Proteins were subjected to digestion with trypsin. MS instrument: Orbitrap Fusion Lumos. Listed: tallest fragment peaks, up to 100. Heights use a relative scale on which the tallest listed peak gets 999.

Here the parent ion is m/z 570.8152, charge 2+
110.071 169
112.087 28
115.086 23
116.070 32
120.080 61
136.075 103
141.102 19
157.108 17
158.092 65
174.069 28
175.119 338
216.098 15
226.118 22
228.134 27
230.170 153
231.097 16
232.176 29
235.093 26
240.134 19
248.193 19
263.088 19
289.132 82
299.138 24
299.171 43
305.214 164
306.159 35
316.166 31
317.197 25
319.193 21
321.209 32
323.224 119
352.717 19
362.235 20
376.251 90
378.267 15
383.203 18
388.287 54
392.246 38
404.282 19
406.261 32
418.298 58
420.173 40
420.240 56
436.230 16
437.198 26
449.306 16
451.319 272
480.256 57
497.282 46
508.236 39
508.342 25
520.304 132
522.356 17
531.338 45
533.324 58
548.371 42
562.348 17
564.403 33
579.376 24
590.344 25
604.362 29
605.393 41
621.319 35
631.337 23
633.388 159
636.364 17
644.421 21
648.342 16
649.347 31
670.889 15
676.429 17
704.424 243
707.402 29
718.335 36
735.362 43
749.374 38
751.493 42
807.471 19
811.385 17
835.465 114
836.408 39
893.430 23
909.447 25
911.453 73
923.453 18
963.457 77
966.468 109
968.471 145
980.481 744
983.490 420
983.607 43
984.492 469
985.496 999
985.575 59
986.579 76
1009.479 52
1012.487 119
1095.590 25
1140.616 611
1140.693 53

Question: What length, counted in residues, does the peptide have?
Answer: It has 7 residues.

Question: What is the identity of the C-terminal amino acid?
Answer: The residue is arginine (R).

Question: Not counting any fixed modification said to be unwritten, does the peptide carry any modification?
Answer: Yes. Modification(s): a TMTpro tag on the N-terminus.

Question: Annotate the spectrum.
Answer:
* 175.119 = y1 +R
* 306.159 = y2 +M
* 437.198 = y3 +M
* 508.236 = y4 +A
* 621.319 = y5 +L
* 735.362 = y6 +N
* 406.261 = b1 +(tmtpro)-T
* 520.304 = b2 +N
* 633.388 = b3 +L
* 704.424 = b4 +A
* 835.465 = b5 +M
* 157.108 = y1-H2O
* 158.092 = y1-NH3
* 289.132 = y2-NH3
* 420.173 = y3-NH3
* 718.335 = y6-NH3
* 378.267 = a1
* 605.393 = a3
* 676.429 = a4
* 807.471 = a5
* 1140.616 = parent
* 112.087 = Imm-R-NH3
* 305.214 = tag ion

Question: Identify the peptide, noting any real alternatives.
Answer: (tmtpro)-TNLAMMR
Assignment confidence: 0.99

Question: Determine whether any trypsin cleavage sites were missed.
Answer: None present.

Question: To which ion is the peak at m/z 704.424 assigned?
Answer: The peak at m/z 704.424 is the ion b4, which here means the first 4 residues (TNLA), charge 1+.

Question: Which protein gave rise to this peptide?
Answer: Phosphoenolpyruvate carboxykinase [GTP], mitochondrial (Pck2, Q8BH04), residues 309 to 315.